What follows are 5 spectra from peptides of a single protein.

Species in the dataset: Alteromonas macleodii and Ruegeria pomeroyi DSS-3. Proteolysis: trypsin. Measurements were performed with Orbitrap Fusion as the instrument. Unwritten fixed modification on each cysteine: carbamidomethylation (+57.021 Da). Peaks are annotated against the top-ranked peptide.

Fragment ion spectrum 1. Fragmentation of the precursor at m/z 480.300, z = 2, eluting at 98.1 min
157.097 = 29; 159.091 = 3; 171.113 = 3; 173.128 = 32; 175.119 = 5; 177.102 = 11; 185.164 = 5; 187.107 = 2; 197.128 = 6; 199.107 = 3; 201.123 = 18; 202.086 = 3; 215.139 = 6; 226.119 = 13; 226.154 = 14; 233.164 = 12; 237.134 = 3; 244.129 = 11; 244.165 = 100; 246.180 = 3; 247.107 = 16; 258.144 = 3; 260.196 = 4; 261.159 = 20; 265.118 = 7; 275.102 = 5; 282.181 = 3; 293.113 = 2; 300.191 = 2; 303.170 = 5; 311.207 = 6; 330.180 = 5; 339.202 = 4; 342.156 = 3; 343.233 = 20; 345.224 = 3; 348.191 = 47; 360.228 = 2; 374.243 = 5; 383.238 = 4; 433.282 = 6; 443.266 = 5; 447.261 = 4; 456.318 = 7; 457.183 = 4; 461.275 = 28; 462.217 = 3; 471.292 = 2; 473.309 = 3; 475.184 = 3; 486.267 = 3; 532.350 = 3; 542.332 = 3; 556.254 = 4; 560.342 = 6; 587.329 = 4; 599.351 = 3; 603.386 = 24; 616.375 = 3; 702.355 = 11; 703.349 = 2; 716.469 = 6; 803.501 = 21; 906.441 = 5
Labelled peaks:
mz,ion
244.17,y2 +PK
343.23,y3 +V
456.32,y4 +I
603.39,y5 +F
716.47,y6 +L
803.50,y7 +S
157.10,b2 +GV
244.13,b3 +S
226.15,y2-18
226.12,b3-18
339.20,b4-18
486.27,b5-18
599.35,b6-18
471.29,prec-18^2
282.18,int. VSL-18
300.19,int. VSL
330.18,int. SLF-18
348.19,int. SLF
360.23,int. FIV
374.24,int. LFI
447.26,int. VSLF
461.28,int. SLFI
473.31,int. LFIV
Top hit: GVSLFIVPK (very high, 99%)
Probably mixed in: EYELGFDGFHVK, charge 3, m/z 480.90; its peaks: y2 246.18, b2 293.11, y3 383.24, y5 587.33, y6 702.36, y8 906.44

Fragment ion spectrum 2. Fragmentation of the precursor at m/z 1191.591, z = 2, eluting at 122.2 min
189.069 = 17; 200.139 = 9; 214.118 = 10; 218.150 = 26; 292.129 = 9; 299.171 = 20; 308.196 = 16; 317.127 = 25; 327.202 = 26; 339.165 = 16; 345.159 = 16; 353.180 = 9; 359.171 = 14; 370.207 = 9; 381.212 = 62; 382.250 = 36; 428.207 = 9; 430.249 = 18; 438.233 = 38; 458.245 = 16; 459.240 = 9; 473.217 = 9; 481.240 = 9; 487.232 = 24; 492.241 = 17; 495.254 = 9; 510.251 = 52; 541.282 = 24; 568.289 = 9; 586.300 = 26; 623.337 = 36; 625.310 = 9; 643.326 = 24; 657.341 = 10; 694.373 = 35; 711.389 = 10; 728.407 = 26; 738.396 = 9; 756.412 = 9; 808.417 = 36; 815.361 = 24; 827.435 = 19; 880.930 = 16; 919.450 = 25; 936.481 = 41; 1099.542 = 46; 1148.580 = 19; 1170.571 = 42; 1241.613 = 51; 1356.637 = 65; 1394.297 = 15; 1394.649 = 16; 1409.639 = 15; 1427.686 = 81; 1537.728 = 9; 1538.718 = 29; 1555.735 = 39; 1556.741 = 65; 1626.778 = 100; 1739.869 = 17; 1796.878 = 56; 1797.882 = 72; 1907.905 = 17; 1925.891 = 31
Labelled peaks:
mz,ion
218.15,y2 +AK
381.21,y3 +Y
510.25,y4 +E
623.34,y5 +L
694.37,y6 +A
808.42,y7 +N
936.48,y8 +Q
1099.54,y9 +Y
1170.57,y10 +A
1241.61,y11 +A
1356.64,y12 +D
1427.69,y13 +A
1555.74,y14 +Q
1626.78,y15 +A
1739.87,y16 +L
1796.88,y17 +G
327.20,b4
458.25,b5 +M
586.30,b6 +Q
643.33,b7 +G
756.41,b8 +L
827.44,b9 +A
200.14,y2-18
492.24,y4-18
919.45,y8-17
1537.73,y14-18
1538.72,y14-17
1907.91,y18-17
568.29,b6-18
625.31,b7-18
738.40,b8-18
1556.74,b16-18
430.25,a5
728.41,a8
189.07,int. GM
214.12,int. GVG
292.13,int. YQ
299.17,int. QGL
317.13,int. GMQ
345.16,int. GVGM
370.21,int. QGLA
1797.88,y17 isotope
Top hit: LGVGMQGLAQADAAYQNALEYAK (very high, 99%)

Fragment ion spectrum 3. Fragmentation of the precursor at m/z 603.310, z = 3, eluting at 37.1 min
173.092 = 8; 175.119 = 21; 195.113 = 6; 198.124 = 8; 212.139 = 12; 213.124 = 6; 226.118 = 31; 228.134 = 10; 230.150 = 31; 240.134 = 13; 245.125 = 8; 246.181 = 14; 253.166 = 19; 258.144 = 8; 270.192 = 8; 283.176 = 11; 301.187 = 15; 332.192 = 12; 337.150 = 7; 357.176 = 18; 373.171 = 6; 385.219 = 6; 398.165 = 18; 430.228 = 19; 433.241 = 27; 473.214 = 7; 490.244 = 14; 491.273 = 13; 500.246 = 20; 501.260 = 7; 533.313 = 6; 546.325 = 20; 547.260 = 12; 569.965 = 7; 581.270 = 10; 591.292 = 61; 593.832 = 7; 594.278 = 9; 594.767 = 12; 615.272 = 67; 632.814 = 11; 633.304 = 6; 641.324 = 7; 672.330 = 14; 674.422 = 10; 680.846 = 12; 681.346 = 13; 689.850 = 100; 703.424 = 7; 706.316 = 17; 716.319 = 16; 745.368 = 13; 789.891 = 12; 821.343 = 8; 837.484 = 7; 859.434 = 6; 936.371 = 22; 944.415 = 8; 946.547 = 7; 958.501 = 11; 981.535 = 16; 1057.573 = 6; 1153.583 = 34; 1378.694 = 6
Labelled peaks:
mz,ion
332.19,y3 +GQK
433.24,y4 +T
546.33,y5 +I
674.42,y6 +K
837.48,y7 +Y
981.54,y9 +GS
491.27,y9^2
1153.58,y11 +GD
641.32,y12^2 +Q
1378.69,y13 +P
689.85,y13^2
789.89,y15^2 +AE
230.15,b2 +TK
301.19,b3 +A
430.23,b4 +E
258.14,y2-17
632.81,y12-17^2
680.85,y13-18^2
745.37,y14-18^2
212.14,b2-18
213.12,b2-17
283.18,b3-18
198.12,int. PQ-28
226.12,int. PQ
398.17,int. PQGD
681.35,y13-18^2 isotope
Top hit: TKAEPQGDGSYKITGQK (very high, 99%)

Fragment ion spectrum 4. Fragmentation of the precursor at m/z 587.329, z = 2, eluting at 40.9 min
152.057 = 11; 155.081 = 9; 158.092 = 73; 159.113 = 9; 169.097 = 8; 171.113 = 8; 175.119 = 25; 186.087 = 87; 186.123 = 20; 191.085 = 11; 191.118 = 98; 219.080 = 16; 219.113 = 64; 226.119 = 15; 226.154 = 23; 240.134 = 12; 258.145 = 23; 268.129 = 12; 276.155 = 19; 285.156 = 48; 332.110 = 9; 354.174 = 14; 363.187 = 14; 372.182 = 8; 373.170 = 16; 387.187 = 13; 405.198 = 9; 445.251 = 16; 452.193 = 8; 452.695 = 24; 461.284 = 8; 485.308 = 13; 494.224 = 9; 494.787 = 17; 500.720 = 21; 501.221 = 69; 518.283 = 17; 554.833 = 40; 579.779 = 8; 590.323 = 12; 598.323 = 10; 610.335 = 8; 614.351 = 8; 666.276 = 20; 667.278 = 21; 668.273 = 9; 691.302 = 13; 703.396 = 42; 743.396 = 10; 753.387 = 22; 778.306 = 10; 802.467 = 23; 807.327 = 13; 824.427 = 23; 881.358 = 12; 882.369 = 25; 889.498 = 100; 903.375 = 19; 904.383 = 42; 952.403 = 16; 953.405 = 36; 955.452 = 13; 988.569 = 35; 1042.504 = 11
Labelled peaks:
mz,ion
276.16,y2 +EK
405.20,y3 +E
518.28,y4 +I
703.40,y6 +GK
802.47,y7 +V
889.50,y8 +S
445.25,y8^2
988.57,y9 +V
494.79,y9^2
186.09,b2 +NA
285.16,b3 +V
258.15,y2-18
387.19,y3-18
268.13,b3-17
354.17,b4-18
158.09,a2
Top hit: NAVSVGKIEEK (very high, 99%)
Probably mixed in: MSMAYETGKR, charge 2, m/z 587.27; its peaks: y1 175.12, b2 219.08, y4 461.28, y5 590.32, y6 753.39, y7 824.43, y9 1042.50

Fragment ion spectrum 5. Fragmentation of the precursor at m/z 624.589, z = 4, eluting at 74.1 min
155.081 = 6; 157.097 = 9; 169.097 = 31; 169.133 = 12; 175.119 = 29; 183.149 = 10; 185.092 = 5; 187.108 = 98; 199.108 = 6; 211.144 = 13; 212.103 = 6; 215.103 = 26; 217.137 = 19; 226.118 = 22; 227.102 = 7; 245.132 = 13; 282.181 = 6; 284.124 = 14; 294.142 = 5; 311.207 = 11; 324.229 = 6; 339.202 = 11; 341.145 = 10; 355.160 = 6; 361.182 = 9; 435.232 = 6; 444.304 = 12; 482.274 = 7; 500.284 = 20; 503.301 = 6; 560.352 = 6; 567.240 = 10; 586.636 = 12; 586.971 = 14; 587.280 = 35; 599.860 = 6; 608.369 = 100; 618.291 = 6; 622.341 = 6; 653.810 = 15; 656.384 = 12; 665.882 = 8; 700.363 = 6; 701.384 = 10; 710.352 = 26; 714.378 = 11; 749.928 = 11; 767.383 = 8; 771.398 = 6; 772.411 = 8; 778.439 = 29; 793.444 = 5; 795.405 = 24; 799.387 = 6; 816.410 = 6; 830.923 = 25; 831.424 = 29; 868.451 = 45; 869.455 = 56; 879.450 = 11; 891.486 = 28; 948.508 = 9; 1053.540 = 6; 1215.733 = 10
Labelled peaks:
mz,ion
175.12,y1 +R
444.30,y3 +IR
656.38,y5 +PD
793.44,y6 +H
503.30,y8^2 +IV
1215.73,y10 +PL
608.37,y10^2
665.88,y11^2 +D
749.93,y13^2 +PA
500.28,y13^3
778.44,y14^2 +G
891.49,y16^2 +PE
948.51,y17^2 +N
215.10,b2 +DV
714.38,b7
599.86,y10-17^2
355.16,b4-18
187.11,a2
155.08,int. GP
157.10,int. GV
169.10,int. PA
183.15,int. PL-28
199.11,int. PE-28
211.14,int. PL
212.10,int. NP
226.12,int. GPA
227.10,int. PE
284.12,int. PEG
324.23,int. PLI
341.15,int. NPE
482.27,int. PDIR
560.35,int. PLIVH
567.24,int. PEGPAD
Top hit: DVTGVKNPEGPADPLIVHPDIRR (very high, 99%)

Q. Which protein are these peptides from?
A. 3-methylmercaptopropionyl-CoA dehydrogenase (SPO2915, Q5LPD3, Ruegeria pomeroyi).

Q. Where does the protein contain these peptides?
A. TKAEPQGDGSYKITGQK (177-193), GVSLFIVPK (224-232), NAVSVGKIEEK (245-255), LGVGMQGLAQADAAYQNALEYAK (295-317), DVTGVKNPEGPADPLIVHPDIRR (324-346).

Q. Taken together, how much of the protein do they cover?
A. 14% of the protein: 83 of 593 residues.